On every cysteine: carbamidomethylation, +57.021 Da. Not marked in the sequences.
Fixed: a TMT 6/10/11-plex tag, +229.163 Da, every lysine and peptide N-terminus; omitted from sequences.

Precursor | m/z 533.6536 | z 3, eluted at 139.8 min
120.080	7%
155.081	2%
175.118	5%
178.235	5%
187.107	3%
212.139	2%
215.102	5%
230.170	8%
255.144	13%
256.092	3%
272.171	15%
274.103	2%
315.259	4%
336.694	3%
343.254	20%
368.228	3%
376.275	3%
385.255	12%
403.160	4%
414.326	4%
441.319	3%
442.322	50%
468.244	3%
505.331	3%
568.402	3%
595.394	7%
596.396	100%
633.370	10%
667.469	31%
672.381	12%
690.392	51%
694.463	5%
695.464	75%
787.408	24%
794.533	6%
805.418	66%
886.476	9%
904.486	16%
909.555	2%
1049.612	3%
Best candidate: IVPGVVDGTFLPR
Est. probability: 0.99
Modifications: only the fixed ones; Formula: C72[13C]4H124N17[15N]O19; Precursor mass error: -0.3 ppm; Backbone bonds with an ion: 10 of 12; Protein: Carboxylic ester hydrolase (CES2, A0ABI7W7D5); Position in protein: 328-340; Order not shown by the fragments: P3-G4, T9-F10
Explained peaks:
* 120.080 = imm F
* 155.081 = int. PG
* 175.118 = y1
* 187.107 = int. VD-CO
* 215.102 = int. VD
* 230.170 = tag ion
* 255.144 = y2-NH3
* 256.092 = int. DGT-H2O
* 272.171 = y2
* 274.103 = int. DGT
* 315.259 = a1
* 336.694 = y6-H2O 2+
* 343.254 = b1
* 368.228 = y3-NH3
* 385.255 = y3
* 414.326 = a2
* 442.322 = b2
* 468.244 = int. PGVVD
* 568.402 = a4
* 596.396 = b4
* 633.370 = y5
* 667.469 = a5
* 672.381 = y6-H2O
* 690.392 = y6
* 695.464 = b5
* 787.408 = y7-H2O
* 794.533 = b6
* 805.418 = y7
* 886.476 = y8-H2O
* 904.486 = y8
* 909.555 = b7
* 1049.612 = b9-H2O

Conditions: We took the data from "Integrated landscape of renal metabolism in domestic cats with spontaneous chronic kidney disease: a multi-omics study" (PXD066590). organism=Felis catus. Sample conditions: material: kidney medulla. enzyme=trypsin. Acquisition instrument: Orbitrap Fusion Lumos.